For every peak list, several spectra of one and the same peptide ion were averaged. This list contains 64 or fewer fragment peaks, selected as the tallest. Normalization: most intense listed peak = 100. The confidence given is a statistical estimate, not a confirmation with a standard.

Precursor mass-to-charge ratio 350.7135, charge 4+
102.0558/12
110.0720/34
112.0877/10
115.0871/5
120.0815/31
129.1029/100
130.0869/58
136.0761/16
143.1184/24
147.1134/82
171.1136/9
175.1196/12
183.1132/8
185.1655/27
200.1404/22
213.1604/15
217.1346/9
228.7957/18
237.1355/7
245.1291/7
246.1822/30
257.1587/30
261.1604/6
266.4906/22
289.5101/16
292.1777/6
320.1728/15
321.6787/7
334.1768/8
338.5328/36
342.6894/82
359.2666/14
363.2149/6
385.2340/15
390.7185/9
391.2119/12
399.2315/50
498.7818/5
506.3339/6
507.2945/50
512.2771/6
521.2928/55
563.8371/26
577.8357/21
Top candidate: RYAHRIPFLVK
Estimated confidence: near certain
Modified residues: none; Calculated monoisotopic mass: 1398.8248 Da; Matched intensity: 72%; Bond coverage: 8 of 10; Protein: Fructose-bisphosphate aldolase class 1 (fbaB, P0A991); Location: 122-132; Species: Escherichia coli; Residues whose order the peaks leave open: R1-Y2, H4-R5
Assignments: 110.07 = immonium H, 112.09 = immonium R-NH3, 120.08 = immonium F, 129.10 = y1-H2O, 130.09 = y1-NH3, 136.08 = immonium Y, 147.11 = y1, 185.17 = internal LV-CO, 213.16 = internal LV, 217.13 = internal PF-CO, 228.80 = b5^3, 245.13 = internal PF, 246.18 = y2, 261.16 = internal FL, 266.49 = b6^3, 292.18 = a2, 320.17 = b2, 334.18 = b5-NH3^2, 342.69 = b5^2, 359.27 = y3, 363.21 = a3, 390.72 = b6-NH3^2, 391.21 = b3, 399.23 = b6^2, 506.33 = y4, 521.29 = b8^2, 577.84 = b9^2

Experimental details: The sample was sourced from Escherichia coli. Spectra were acquired by HCD fragmentation.